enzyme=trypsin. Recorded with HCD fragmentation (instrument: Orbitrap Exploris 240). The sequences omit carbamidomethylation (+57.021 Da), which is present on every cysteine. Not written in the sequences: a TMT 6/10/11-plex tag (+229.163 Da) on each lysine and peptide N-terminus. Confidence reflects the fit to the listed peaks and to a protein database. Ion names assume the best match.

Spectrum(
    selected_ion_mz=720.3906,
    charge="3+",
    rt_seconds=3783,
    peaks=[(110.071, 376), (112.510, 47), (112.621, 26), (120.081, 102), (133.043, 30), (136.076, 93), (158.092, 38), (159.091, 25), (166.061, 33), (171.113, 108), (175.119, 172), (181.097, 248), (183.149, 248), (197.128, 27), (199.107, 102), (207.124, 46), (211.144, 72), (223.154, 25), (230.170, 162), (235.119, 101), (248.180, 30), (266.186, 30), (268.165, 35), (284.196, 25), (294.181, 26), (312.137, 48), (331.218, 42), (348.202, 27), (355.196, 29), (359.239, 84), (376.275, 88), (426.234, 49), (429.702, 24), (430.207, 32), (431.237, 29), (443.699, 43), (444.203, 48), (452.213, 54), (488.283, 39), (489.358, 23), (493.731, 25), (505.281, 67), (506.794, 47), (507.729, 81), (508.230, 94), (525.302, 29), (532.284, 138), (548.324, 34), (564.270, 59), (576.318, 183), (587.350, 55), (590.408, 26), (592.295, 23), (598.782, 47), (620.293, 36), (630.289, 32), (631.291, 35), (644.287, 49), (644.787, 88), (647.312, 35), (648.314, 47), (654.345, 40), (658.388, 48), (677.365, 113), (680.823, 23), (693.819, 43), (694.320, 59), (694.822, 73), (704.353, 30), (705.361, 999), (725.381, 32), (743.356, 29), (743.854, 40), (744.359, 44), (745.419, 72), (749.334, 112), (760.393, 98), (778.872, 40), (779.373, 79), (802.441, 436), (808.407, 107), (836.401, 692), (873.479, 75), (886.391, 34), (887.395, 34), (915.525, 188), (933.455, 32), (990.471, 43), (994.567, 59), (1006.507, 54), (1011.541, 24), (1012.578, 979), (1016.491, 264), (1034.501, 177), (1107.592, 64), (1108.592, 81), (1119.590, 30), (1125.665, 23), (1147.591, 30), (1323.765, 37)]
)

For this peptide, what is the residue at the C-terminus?
Arginine, symbol R.

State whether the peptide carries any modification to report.
No, none to report.

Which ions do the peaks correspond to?
* 175.119 = y1 +R
* 359.239 = y3 +AI
* 488.283 = y4 +E
* 587.350 = y5 +V
* 294.181 = y5++
* 658.388 = y6 +A
* 745.419 = y7 +S
* 802.441 = y8 +G
* 915.525 = y9 +L
* 1012.578 = y10 +P
* 506.794 = y10++
* 1125.665 = y11 +I
* 1323.765 = y13 +PT
* 331.218 = b1 +T
* 505.281 = b3 +SS
* 576.318 = b4 +A
* 705.361 = b5 +E
* 836.401 = b6 +M
* 933.455 = b7 +P
* 1034.501 = b8 +T
* 1147.591 = b9 +I
* 158.092 = y1-NH3
* 994.567 = y10-H2O
* 1016.491 = b8-H2O
* 548.324 = a4
* 677.365 = a5
* 808.407 = a6
* 1006.507 = a8
* 1119.590 = a9
* 171.113 = int LG
* 181.097 = int PT-H2O
* 183.149 = int IP-CO
* 199.107 = int PT
* 211.144 = int IP
* 268.165 = int PLG
* 355.196 = int PLGS
* 426.234 = int PLGSA
* 525.302 = int PLGSAV
* 230.170 = tag ion

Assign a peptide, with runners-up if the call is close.
TSSAEMPTIPLGSAVEAIR (confident, 99%)